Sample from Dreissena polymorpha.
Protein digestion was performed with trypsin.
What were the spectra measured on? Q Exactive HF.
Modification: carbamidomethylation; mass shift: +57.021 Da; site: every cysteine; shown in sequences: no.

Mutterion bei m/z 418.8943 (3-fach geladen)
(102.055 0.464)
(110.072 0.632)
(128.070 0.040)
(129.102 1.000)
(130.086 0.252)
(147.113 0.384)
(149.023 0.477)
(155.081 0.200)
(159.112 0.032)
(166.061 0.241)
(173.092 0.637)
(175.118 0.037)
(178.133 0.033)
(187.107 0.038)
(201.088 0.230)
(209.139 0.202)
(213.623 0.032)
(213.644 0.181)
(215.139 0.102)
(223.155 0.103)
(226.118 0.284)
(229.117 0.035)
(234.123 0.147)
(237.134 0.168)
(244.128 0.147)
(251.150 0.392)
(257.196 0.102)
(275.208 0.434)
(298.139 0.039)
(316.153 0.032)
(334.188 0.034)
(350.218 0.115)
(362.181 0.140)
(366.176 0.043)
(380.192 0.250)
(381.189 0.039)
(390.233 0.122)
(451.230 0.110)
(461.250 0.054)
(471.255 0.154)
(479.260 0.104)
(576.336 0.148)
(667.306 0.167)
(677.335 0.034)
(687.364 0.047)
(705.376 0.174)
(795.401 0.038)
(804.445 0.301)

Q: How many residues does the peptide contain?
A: Residue count: 11.

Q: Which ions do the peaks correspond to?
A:
ion	m/z
y1 +K	147.113
y2 +K	275.208
y3 +D	390.233
y5 +SV	576.336
y6 +E	705.376
y7 +V	804.445
y8++ +H	471.255
b2 +AE	201.088
b4 +IH	451.230
b4++	226.118
y1-H2O	129.102
y1-NH3	130.086
y2-H2O	257.196
y3-NH3++	187.107
y6-H2O	687.364
a2	173.092
internal HV-CO	209.139
internal IH-CO	223.155
internal VE	229.117
internal HV	237.134
internal DK	244.128
internal IH	251.150
internal IHV	350.218
internal EIH-H2O	362.181
internal HVE	366.176
internal EIH	380.192
internal EIHV	479.260
imm E	102.055
imm H	110.072

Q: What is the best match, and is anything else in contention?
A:
  AEIHVESVDKK	firm

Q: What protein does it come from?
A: Short-chain collagen C4-like (DPMN_161509, A0A9D4ENL0), residues 45 to 55 (not unique: other genes encoding it, 1).

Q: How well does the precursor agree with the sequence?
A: Error in ppm: -0.4 (calculated m/z 418.8945).

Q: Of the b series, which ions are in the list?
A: b2 and b4.

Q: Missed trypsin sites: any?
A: 1 missed: after K10.